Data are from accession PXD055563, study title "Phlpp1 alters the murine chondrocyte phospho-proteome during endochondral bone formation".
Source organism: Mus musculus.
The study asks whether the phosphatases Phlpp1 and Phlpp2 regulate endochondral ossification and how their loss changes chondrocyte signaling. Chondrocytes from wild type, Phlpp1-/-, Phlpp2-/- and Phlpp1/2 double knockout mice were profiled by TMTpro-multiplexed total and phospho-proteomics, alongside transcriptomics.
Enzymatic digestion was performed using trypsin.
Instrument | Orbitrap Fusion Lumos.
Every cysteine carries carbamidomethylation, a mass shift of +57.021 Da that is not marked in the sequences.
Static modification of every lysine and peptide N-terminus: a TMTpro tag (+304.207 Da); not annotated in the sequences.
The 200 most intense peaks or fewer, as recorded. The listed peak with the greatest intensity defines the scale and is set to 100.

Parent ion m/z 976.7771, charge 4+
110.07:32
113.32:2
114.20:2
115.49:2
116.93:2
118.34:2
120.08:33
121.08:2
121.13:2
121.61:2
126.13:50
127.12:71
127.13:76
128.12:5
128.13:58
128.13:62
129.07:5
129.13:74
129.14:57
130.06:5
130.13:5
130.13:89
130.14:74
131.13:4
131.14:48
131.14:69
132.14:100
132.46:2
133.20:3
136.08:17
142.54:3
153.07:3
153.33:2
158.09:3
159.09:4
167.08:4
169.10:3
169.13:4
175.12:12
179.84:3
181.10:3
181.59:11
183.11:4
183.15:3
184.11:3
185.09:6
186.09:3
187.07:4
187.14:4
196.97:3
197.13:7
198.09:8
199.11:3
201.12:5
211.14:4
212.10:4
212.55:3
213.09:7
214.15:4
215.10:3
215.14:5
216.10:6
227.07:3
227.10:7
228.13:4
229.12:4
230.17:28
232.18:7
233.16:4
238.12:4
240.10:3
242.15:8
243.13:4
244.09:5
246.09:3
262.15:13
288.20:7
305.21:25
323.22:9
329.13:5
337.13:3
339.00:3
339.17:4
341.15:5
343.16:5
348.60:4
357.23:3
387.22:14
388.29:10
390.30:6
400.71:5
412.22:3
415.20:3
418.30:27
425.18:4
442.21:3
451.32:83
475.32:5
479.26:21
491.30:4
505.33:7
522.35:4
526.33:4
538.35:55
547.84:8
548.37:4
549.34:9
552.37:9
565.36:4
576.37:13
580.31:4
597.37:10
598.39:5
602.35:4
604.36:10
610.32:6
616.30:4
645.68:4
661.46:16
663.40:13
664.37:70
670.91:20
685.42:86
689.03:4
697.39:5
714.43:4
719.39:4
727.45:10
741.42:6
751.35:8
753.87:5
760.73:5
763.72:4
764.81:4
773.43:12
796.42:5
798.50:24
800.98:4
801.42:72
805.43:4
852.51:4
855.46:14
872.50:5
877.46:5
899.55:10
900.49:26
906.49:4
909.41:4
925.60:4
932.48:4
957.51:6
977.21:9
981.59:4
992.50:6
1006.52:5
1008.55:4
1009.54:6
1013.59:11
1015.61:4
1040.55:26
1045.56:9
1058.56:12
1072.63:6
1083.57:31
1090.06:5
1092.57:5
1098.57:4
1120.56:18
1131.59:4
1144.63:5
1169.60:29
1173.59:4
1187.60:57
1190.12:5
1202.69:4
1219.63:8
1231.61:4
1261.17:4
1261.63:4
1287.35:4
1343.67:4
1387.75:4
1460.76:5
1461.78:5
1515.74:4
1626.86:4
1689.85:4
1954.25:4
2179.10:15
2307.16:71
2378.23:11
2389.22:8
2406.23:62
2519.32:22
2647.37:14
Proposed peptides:
- LMDHVGTEPSMKEDQVIQLMNTIFSK, probability 99%
Modifications: only the fixed ones
Monoisotopic mass: 3903.0766 Da
Mass error: +0.7 ppm
Share of listed intensity explained: 72%
Cleavages seen: 21 of 25
Source protein: Dolichyl-diphosphooligosaccharide--protein glycosyltransferase subunit 2 (Rpn2, Q9DBG6)
Species: Mus musculus
Measured neutral mass: 3903.079 Da
Peak assignments:
| m/z | ion |
|---|---|
| 451.32 | y1 |
| 538.35 | y2 |
| 685.42 | y3 |
| 798.50 | y4 |
| 899.55 | y5 |
| 1013.59 | y6 |
| 1144.63 | y7 |
| 906.49 | y18+++ |
| 418.30 | b1 |
| 549.34 | b2 |
| 664.37 | b3 |
| 801.42 | b4 |
| 900.49 | b5 |
| 957.51 | b6 |
| 479.26 | b6++ |
| 1058.56 | b7 |
| 1187.60 | b8 |
| 645.68 | b12+++ |
| 2179.10 | b14 |
| 1090.06 | b14++ |
| 2307.16 | b15 |
| 2406.23 | b16 |
| 2519.32 | b17 |
| 2647.37 | b18 |
| 741.42 | y10-NH3++ |
| 1040.55 | b7-H2O |
| 1169.60 | b8-H2O |
| 390.30 | a1 |
| 773.43 | a4 |
| 872.50 | a5 |
| 2378.23 | a16 |
| 167.08 | int PS-H2O |
| 185.09 | int PS |
| 187.14 | int TI-CO |
| 197.13 | int TI-H2O |
| 198.09 | int NT-H2O |
| 199.11 | int EP-CO |
| 214.15 | int IQ-CO |
| 215.14 | int TI |
| 216.10 | int NT |
| 227.10 | int EP |
| 228.13 | int QV |
| 242.15 | int IQ |
| 244.09 | int DQ |
| 246.09 | int MN |
| 343.16 | int DQV |
| 992.50 | int PSMKED |
| 110.07 | Imm-H |
| 120.08 | Imm-F |
| 305.21 | cleaved tag |
| 126.13 | reporter |
| 127.12 | reporter |
| 127.13 | reporter |
| 128.12 | reporter |
| 128.13 | reporter |
| 128.13 | reporter |
| 129.13 | reporter |
| 129.14 | reporter |
| 130.13 | reporter |
| 130.13 | reporter |
| 130.14 | reporter |
| 131.13 | reporter |
| 131.14 | reporter |
| 131.14 | reporter |
| 132.14 | reporter |
| 121.08 | Imm-F iso1 |